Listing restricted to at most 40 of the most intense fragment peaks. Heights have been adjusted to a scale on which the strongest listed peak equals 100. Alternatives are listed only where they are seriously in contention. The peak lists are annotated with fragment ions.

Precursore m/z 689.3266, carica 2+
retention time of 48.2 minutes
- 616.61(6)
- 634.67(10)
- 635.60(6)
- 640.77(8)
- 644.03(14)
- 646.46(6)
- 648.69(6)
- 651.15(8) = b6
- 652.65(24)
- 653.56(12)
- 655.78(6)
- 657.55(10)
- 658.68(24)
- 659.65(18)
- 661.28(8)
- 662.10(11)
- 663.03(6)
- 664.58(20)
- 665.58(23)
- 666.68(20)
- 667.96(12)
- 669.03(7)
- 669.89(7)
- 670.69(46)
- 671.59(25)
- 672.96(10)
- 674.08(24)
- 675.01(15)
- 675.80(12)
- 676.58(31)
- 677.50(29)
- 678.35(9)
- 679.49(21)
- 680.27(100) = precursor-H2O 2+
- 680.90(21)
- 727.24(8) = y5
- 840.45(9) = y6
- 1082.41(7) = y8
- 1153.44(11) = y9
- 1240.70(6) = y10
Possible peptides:
* HSAELIEQYC(+57.02)K (confidence 99%)
Modified residues: carbamidomethylation on C10
Mass error: -0.6 ppm
Matched intensity: 23%
Bonds covered: 5 of 10
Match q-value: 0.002
Protein match: Phosphoglycerate mutase 2 (GPM2, Q12008)
Residues: 46-56
Protein's organism: Saccharomyces cerevisiae
Measured neutral mass: 1376.639 Da
Order not fixed by the main ion series: E4-L5, E7-K11

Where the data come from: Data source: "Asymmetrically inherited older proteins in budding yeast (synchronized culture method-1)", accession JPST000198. The sample originates from Saccharomyces cerevisiae. Sample conditions: material: daughter cells; treatment: alpha-factor synchronization; time: one cell cycle after G1 release; fraction: fraction 7. Digestion: trypsin. Measured on LTQ Orbitrap. MS2 resolution: low (0.5 m/z tolerance).